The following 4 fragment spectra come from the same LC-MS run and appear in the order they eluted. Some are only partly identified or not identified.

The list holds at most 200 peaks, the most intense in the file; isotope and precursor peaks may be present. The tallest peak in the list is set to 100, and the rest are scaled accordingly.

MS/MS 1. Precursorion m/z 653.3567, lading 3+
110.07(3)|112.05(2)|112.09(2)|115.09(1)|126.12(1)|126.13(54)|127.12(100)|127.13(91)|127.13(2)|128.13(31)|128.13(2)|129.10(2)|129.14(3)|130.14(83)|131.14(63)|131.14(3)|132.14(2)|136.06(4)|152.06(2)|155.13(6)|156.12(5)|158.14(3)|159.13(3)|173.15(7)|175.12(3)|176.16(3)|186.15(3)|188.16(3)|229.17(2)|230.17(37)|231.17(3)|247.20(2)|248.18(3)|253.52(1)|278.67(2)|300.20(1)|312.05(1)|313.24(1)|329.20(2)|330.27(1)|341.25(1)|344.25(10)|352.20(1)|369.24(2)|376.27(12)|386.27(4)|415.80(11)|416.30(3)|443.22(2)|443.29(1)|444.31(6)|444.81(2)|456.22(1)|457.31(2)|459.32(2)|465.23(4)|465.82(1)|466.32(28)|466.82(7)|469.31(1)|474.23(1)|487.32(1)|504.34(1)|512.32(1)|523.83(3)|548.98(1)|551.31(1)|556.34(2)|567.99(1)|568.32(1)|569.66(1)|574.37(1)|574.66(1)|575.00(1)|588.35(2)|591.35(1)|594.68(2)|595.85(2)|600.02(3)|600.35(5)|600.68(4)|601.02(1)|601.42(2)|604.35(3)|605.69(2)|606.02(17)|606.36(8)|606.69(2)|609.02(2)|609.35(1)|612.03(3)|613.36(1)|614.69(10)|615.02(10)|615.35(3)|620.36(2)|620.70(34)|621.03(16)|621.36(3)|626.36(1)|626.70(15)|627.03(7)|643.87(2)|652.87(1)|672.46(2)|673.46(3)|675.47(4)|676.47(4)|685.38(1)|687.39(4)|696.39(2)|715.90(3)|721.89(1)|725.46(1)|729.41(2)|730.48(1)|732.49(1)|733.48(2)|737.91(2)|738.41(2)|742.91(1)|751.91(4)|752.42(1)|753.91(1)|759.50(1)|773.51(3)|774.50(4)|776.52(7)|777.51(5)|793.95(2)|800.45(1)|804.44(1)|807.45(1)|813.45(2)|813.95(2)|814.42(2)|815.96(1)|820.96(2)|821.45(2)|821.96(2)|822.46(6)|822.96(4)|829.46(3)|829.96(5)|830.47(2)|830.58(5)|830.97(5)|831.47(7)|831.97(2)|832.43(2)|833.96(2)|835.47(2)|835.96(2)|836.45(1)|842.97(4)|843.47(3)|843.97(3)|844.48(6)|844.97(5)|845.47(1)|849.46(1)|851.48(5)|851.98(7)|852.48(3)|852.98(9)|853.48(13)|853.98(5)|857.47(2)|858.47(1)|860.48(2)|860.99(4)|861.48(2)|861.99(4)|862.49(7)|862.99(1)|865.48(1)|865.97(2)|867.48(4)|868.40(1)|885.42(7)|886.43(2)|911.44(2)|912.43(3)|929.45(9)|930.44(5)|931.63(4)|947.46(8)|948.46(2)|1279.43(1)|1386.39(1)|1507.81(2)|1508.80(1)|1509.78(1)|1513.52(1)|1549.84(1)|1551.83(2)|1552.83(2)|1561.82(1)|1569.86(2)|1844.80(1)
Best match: (tmt)-RTS(ph)EEDTPK(tmt)K(tmt) - favoured, 70% or (tmt)-RT(ph)SEEDTPK(tmt)K(tmt) - outside chance, 30%
Marked peaks for the first candidate: 112.09 R-NH3 immonium; 126.12 tag reporter; 126.13 tag reporter; 127.12 tag reporter; 127.13 tag reporter; 127.13 tag reporter; 128.13 tag reporter; 128.13 tag reporter; 129.14 tag reporter; 130.14 tag reporter; 131.14 tag reporter; 131.14 tag reporter; 132.14 tag reporter M+1; 230.17 tag ion; 231.17 tag ion M+1; 278.67 b3-H3PO4²⁺; 376.27 y1; 386.27 b1; 415.80 y3²⁺; 416.30 y3²⁺ M+1; 457.31 y4-H2O²⁺; 459.32 a2; 465.23 b6-H3PO4²⁺; 466.32 y4²⁺; 466.82 y4²⁺ M+1; 469.31 b2-H2O; 487.32 b2; 523.83 y5²⁺; 556.34 b3-H3PO4; 588.35 y6²⁺; 620.70 precursor-H3PO4³⁺; 621.03 precursor-H3PO4³⁺ M+1; 621.36 precursor-H3PO4³⁺ M+2; 643.87 y7-H2O²⁺; 685.38 b4-H3PO4; 687.39 y8-H3PO4²⁺; 737.91 y9-H3PO4²⁺; 738.41 y9-H3PO4²⁺ M+1; 742.91 b9-H3PO4²⁺; 814.42 b5-H3PO4; 830.58 y3; 929.45 b6-H3PO4; 930.44 b6-H3PO4 M+1; 931.63 y4

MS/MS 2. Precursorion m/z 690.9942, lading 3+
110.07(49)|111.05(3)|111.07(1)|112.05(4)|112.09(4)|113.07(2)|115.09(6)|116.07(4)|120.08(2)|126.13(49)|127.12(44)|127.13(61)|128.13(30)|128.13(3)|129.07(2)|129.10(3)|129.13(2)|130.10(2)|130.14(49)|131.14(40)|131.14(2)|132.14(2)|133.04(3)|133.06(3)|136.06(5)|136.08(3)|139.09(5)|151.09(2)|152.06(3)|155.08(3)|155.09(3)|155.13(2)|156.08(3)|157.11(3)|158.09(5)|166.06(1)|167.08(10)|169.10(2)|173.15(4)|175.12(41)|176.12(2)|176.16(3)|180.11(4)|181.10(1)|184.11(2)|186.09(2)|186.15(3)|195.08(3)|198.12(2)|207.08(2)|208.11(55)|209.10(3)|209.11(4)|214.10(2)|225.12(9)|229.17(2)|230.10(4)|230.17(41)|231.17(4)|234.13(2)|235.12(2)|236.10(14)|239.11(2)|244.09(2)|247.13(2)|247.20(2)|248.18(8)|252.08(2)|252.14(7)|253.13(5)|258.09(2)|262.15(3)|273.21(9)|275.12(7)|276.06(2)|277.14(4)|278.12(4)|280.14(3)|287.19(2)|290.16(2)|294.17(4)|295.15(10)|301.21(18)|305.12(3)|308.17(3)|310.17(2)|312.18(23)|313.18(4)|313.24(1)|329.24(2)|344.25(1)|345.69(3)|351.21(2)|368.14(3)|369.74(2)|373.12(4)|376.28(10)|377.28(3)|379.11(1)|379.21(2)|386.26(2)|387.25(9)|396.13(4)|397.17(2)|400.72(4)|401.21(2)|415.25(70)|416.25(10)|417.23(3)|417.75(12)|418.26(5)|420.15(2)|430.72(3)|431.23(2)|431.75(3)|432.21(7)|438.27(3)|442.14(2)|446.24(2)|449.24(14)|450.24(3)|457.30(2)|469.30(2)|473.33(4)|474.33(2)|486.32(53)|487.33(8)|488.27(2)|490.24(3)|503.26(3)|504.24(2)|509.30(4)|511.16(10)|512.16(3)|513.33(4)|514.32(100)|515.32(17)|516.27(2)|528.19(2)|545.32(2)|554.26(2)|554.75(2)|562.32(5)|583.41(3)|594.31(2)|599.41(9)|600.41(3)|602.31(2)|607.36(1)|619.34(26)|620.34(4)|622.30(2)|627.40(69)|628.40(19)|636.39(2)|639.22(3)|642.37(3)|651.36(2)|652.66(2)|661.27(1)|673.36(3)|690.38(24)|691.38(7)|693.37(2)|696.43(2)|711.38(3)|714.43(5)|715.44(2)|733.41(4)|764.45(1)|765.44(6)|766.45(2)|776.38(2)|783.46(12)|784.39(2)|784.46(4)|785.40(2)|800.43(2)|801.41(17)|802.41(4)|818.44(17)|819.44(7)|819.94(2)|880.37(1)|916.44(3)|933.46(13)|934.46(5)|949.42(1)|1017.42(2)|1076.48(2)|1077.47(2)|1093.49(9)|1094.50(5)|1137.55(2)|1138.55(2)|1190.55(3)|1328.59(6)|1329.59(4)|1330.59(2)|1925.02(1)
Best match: (tmt)-ANVLSS(ph)PC(cam)DQAGLHHR - probable, 95%
Marked peaks: 110.07 H immonium; 111.07 H immonium M+1; 112.09 R-NH3 immonium; 126.13 tag reporter; 127.12 tag reporter; 127.13 tag reporter; 128.13 tag reporter; 128.13 tag reporter; 129.07 int(AG); 129.13 tag reporter; 130.14 tag reporter; 131.14 tag reporter; 131.14 tag reporter; 132.14 tag reporter M+1; 133.04 C(cam) immonium; 157.11 y1-H2O; 158.09 y1-NH3; 175.12 y1; 176.12 y1 M+1; 225.12 y3²⁺; 230.10 int(PC(cam)-CO); 230.17 tag ion; 231.17 tag ion M+1; 244.09 int(DQ); 247.13 int(HH-CO); 258.09 int(PC(cam)); 273.21 a1; 275.12 int(HH); 276.06 int(C(cam)D); 294.17 y2-H2O; 295.15 y2-NH3; 301.21 b1; 308.17 int(GLH); 310.17 y5²⁺; 312.18 y2; 313.18 y2 M+1; 345.69 y6²⁺; 373.12 int(PC(cam)D); 379.21 int(AGLH); 387.25 a2; 401.21 y7-NH3²⁺; 415.25 b2; 416.25 b2 M+1; 431.23 y3-H2O; 432.21 y3-NH3; 449.24 y3; 450.24 y3 M+1; 486.32 a3; 487.33 a3 M+1; 514.32 b3; 515.32 b3 M+1; 562.32 y4; 599.41 a4; 600.41 a4 M+1; 602.31 y5-NH3; 619.34 y5; 620.34 y5 M+1; 627.40 b4; 628.40 b4 M+1; 673.36 y6-NH3; 696.43 b5-H2O; 714.43 b5; 715.44 b5 M+1; 783.46 b6-H3PO4; 784.46 b6-H3PO4 M+1; 801.41 y7-NH3; 802.41 y7-NH3 M+1; 818.44 y7; 819.44 y7 M+1; 916.44 y8-NH3; 933.46 y8; 934.46 y8 M+1; 1093.49 y9; 1094.50 y9 M+1; 1190.55 y10

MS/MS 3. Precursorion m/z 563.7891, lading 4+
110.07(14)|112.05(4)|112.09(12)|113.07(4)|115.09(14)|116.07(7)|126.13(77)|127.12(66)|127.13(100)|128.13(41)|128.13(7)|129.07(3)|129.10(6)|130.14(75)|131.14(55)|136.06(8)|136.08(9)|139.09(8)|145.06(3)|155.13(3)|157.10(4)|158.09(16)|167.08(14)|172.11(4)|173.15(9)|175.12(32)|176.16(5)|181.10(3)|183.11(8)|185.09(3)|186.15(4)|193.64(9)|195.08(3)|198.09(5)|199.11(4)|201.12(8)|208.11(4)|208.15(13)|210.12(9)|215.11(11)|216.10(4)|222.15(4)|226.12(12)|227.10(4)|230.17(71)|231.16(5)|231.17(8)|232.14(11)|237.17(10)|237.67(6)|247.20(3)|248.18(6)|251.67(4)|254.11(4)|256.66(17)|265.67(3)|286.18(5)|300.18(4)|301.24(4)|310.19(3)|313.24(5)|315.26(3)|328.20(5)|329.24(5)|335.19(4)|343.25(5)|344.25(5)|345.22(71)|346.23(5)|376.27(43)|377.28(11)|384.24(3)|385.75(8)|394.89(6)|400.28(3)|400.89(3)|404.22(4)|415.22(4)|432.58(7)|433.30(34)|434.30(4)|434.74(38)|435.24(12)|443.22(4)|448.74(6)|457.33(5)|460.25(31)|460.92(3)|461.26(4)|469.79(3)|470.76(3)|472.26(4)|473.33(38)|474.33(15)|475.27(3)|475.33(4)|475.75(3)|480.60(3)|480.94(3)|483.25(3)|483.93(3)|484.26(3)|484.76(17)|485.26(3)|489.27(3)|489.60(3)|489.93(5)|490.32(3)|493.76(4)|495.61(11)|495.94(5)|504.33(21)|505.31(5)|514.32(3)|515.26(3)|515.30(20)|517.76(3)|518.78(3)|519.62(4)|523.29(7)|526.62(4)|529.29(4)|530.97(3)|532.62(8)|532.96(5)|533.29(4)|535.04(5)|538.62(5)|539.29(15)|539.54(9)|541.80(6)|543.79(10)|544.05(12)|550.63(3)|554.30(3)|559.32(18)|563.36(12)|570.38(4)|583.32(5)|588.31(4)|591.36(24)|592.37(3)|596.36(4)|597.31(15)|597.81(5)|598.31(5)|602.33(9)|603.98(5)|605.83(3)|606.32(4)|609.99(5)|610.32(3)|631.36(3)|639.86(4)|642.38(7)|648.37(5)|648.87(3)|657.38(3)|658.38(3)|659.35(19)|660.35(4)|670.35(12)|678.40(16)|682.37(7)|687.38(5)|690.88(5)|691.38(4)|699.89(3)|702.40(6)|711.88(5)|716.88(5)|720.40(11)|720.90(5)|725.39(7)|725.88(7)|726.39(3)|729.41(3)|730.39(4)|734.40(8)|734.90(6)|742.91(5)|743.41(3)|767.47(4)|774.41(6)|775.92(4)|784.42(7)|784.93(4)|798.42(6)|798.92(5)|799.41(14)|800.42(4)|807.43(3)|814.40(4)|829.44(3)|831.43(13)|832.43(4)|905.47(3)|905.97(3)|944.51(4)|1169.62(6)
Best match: (tmt)-RGS(ph)STERPQLGSQVDLGR - probable, 90% or (tmt)-RGSS(ph)TERPQLGSQVDLGR - outside chance, 10%
Marked peaks for the first candidate: 112.09 R-NH3 immonium; 126.13 tag reporter; 127.12 tag reporter; 127.13 tag reporter; 128.13 tag reporter; 128.13 tag reporter; 130.14 tag reporter; 131.14 tag reporter; 158.09 y1-NH3; 175.12 y1; 193.64 b1²⁺; 215.11 y2-NH3; 222.15 b2²⁺; 230.17 tag ion; 231.17 tag ion M+1; 232.14 y2; 256.66 b3-H3PO4²⁺; 300.18 b4-H3PO4²⁺; 328.20 y3-NH3; 335.19 y6-H2O²⁺; 345.22 y3; 346.23 y3 M+1; 415.22 b6-H3PO4²⁺; 443.22 y4-NH3; 460.25 y4; 461.26 y4 M+1; 539.29 precursor-H3PO4⁴⁺; 539.54 precursor-H3PO4⁴⁺ M+1; 541.80 b8-H3PO4²⁺; 559.32 y5; 605.83 b9-H3PO4²⁺; 670.35 y6-NH3; 687.38 y6; 690.88 b11-H3PO4²⁺; 691.38 b11-H3PO4²⁺ M+1; 734.40 b12-H3PO4²⁺; 734.90 b12-H3PO4²⁺ M+1; 774.41 y7; 798.42 b13-H3PO4²⁺; 798.92 b13-H3PO4²⁺ M+1; 814.40 y8-NH3; 829.44 b6-H3PO4; 831.43 y8; 832.43 y8 M+1; 905.47 b15-H3PO4²⁺; 905.97 b15-H3PO4²⁺ M+1; 944.51 y9; 1169.62 y11

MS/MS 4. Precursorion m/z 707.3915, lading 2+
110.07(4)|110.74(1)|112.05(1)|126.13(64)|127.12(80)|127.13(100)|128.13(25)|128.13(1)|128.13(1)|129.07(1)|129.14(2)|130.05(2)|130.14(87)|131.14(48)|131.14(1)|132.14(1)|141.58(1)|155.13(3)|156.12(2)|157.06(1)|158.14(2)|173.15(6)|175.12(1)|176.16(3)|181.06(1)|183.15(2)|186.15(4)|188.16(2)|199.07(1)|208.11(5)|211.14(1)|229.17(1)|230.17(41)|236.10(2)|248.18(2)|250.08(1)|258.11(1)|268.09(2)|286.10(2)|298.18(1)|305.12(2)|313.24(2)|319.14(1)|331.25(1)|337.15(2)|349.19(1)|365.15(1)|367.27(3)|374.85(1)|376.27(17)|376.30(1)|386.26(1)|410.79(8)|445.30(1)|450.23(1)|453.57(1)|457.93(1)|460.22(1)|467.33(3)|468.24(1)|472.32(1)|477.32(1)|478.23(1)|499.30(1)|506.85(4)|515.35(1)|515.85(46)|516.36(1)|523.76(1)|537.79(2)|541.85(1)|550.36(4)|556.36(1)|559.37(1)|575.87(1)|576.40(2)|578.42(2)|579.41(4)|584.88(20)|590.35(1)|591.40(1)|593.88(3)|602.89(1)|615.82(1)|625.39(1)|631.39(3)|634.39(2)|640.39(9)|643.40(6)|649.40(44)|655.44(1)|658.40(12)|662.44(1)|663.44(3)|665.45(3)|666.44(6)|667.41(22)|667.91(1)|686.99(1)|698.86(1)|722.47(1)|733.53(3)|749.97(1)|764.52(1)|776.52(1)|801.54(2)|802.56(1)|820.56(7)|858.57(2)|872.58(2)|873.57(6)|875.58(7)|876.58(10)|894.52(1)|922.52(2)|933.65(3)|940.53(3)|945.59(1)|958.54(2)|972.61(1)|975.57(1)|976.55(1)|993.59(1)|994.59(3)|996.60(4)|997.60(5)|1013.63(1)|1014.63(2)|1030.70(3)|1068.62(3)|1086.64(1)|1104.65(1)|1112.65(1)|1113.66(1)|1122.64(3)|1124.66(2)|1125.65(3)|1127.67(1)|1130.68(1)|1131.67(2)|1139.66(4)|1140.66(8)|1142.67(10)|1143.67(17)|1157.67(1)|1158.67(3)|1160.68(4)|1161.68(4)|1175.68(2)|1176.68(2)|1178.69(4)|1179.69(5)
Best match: (ac)-SSS(ph)PLSK(tmt)K(tmt) - probable, 95%
Marked peaks: 126.13 tag reporter; 127.12 tag reporter; 127.13 tag reporter; 128.13 tag reporter; 128.13 tag reporter; 128.13 tag reporter; 129.14 tag reporter; 130.14 tag reporter; 131.14 tag reporter; 131.14 tag reporter; 132.14 tag reporter M+1; 199.07 b2-H2O; 230.17 tag ion; 286.10 b3-H3PO4; 298.18 int(PLS); 376.27 y1; 467.33 y4²⁺; 506.85 y5-H2O²⁺; 515.85 y5²⁺; 516.36 y5²⁺ M+1; 550.36 y6-H3PO4²⁺; 590.35 y6-H2O²⁺; 593.88 y7-H3PO4²⁺; 655.44 int(PLSK(tmt)); 658.40 precursor-H3PO4²⁺; 733.53 y2; 802.56 y3-H2O; 820.56 y3; 933.65 y4; 940.53 b7-H3PO4; 1030.70 y5; 1179.69 y6-H2O

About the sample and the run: Taxon: Homo sapiens. Proteolytic enzyme: trypsin. These spectra were measured on Q Exactive.